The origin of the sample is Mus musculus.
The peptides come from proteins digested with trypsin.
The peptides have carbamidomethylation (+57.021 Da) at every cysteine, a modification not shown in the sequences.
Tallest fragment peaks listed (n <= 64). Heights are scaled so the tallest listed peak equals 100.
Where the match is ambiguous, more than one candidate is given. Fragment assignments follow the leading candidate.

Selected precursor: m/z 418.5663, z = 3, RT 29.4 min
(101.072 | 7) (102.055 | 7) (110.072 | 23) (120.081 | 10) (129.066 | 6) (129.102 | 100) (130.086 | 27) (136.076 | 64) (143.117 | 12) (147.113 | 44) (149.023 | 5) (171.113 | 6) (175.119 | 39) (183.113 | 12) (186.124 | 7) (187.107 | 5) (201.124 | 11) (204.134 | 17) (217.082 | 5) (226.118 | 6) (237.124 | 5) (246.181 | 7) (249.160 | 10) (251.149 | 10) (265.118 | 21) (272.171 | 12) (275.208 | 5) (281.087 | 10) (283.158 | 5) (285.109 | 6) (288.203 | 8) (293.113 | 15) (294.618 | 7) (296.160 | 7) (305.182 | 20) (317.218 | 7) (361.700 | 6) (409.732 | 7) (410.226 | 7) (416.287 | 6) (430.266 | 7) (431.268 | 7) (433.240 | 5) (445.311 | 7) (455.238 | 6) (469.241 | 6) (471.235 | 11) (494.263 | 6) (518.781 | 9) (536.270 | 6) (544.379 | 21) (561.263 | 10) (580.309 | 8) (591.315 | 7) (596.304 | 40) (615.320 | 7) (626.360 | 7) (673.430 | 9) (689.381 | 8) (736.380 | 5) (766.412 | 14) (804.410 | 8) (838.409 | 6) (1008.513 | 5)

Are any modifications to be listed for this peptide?
Modifications to report: none.

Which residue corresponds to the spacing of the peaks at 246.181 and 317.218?
With a residue mass of 71.037, alanine (A) matches the gap of 71.037.

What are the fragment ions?
147.113 [y1], 246.181 [y2], 317.218 [y3], 416.287 [y4], 689.381 [y7], 804.410 [y8], 471.235 [y9²⁺], 283.158 [b5²⁺], 838.409 [b8], 469.241 [b9²⁺], 1008.513 [b10], 129.102 [y1-H2O], 130.086 [y1-NH3], 183.113 [b2-NH3], 110.072 [immonium H]

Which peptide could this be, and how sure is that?
AKLHDGTDVAVK, probability 99%

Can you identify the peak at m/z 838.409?
It is b8 at m/z 838.409: the first 8 residues (AKLHDGTD), charge 1+.

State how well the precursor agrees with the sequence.
-0.4 ppm, based on a calculated m/z of 418.5665.

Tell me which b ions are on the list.
b5, b8, b9 and b10.